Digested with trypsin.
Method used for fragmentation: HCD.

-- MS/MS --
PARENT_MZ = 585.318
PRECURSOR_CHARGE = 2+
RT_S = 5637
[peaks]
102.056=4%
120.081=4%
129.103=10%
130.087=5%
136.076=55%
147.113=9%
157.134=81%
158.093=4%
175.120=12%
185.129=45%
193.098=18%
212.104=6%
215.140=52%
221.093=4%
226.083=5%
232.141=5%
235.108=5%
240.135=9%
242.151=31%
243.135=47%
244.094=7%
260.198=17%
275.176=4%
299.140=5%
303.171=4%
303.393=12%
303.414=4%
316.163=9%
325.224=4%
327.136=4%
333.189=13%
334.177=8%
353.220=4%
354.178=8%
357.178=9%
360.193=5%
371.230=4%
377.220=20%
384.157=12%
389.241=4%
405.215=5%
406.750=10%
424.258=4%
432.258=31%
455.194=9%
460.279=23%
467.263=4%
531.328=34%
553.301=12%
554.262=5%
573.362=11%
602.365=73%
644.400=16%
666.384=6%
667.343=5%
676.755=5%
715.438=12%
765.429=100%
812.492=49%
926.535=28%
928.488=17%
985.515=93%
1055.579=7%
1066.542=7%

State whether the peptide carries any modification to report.
Modifications to report: none.

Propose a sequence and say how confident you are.
ALGYYAVVTGR [very likely]

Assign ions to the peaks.
136.076 [immonium Y] | 157.134 [a(2)+] | 158.093 [y(1)-NH3+] | 175.120 [y(1)+] | 185.129 [b(2)+] | 193.098 [internal GY-CO] | 221.093 [internal GY] | 232.141 [y(2)+] | 235.108 [internal YA] | 242.151 [b(3)+] | 299.140 [internal YY-CO] | 316.163 [y(3)-NH3+] | 327.136 [internal YY] | 333.189 [y(3)+] | 334.177 [internal LGY] | 371.230 [internal AVVT] | 377.220 [a(4)+] | 384.157 [internal GYY] | 405.215 [b(4)+] | 432.258 [y(4)+] | 455.194 [internal GYYA] | 531.328 [y(5)+] | 602.365 [y(6)+] | 765.429 [y(7)+] | 928.488 [y(8)+] | 985.515 [y(9)+]

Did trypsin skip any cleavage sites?
No.

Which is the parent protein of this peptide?
Dynamin-like GTPase OPA1, mitochondrial (Opa1, A1Z9N0), residues 505 to 515; number of other genes with the same peptide: 1.

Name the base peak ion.
m/z: 765.429 | Ion: y(7)+ | Description: the last 7 residues (YAVVTGR), charge 1+

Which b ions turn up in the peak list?
b2, b3 and b4.